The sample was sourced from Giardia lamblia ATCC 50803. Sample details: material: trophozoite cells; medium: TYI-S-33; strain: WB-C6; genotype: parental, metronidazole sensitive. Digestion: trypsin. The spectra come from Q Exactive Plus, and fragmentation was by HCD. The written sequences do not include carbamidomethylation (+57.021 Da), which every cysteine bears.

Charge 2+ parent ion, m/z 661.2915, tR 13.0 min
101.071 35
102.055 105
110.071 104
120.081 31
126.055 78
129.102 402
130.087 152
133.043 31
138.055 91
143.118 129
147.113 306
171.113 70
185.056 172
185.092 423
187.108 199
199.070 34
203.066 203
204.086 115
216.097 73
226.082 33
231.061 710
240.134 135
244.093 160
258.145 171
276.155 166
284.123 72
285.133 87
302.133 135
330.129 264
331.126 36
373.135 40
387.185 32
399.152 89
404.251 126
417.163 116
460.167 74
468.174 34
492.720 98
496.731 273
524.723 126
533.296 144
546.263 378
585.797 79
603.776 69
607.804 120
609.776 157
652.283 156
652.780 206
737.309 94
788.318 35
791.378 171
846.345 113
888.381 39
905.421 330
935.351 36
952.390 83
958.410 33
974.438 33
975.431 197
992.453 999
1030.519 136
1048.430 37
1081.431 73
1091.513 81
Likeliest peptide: DDVSNEEEKEK
Assignment confidence: secure
Runners-up: none close
Monoisotopic mass: 1320.5681 Da
Explained intensity: 70%
Cleavages seen: 9 of 10
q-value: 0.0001
Source protein: Glucose regulated protein 94 / Heat shock protein 90 (GL50803_0015247, A8BK58)
Location: 680-690
Organism: Giardia intestinalis
Observed mass: 1320.568 Da
Residues whose order the peaks leave open: none
Annotated peaks: 102.055 imm E, 129.102 y1-H2O+, 130.087 y1-NH3+, 147.113 y1+, 187.108 internal VS, 203.066 a2+, 216.097 internal NE-CO, 226.082 internal NE-H2O, 231.061 b2+, 244.093 internal NE, 258.145 y2-H2O+, 276.155 y2+, 302.133 a3+, 330.129 b3+, 331.126 internal SNE, 373.135 internal NEE, 387.185 y6-H2O++, 399.152 b4-H2O+, 404.251 y3+, 417.163 b4+, 460.167 internal SNEE, 496.731 y8++, 533.296 y4+, 546.263 y9++, 603.776 y10++, 652.283 prec-H2O++, 652.780 prec-NH3++, 791.378 y6+, 905.421 y7+, 974.438 y8-H2O+, 975.431 y8-NH3+, 992.453 y8+, 1091.513 y9+